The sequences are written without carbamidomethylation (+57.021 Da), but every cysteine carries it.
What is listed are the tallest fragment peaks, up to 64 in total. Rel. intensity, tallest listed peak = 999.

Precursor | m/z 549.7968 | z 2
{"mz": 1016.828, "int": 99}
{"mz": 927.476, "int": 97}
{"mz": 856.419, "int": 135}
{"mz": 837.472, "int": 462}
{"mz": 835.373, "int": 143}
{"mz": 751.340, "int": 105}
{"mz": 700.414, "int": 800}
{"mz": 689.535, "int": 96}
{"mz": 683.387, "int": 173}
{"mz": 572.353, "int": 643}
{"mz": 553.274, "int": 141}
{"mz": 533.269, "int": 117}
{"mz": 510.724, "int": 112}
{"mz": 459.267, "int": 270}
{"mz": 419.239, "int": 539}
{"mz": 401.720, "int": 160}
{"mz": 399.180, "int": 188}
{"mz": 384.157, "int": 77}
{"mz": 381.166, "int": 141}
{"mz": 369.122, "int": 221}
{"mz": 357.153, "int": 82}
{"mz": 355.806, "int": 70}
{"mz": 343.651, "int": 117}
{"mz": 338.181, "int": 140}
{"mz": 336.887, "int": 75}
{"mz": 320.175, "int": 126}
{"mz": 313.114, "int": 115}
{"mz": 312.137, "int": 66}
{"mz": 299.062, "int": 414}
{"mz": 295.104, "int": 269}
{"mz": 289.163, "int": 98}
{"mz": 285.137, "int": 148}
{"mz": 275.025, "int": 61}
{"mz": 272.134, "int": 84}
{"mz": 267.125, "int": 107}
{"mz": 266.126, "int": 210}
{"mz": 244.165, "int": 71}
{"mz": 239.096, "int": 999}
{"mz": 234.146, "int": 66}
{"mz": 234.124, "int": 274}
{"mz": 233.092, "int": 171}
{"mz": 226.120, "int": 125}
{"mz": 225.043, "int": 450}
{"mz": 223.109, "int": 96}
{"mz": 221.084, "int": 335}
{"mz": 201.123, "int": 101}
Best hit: NFHQLAVNR
Probability correct: 99%
Chemical formula: C48H75N17O13
Bond coverage: 5 of 8
From protein: Protein yellow-like isoform X1 (LOC113512533, A0A6J1WEQ1)
Species: Galleria mellonella
Neutral mass: 1097.579 Da
Explained peaks: 234.124 [a2], 272.134 [y2-NH3], 289.163 [y2], 381.166 [b3-H2O], 399.180 [b3], 419.239 [y7²⁺], 459.267 [y4], 572.353 [y5], 683.387 [y6-NH3], 700.414 [y6], 837.472 [y7]

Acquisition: In terms of species, the sample is from Galleria mellonella. Protein digestion was performed with trypsin. The instrument in this experiment was Q Exactive HF.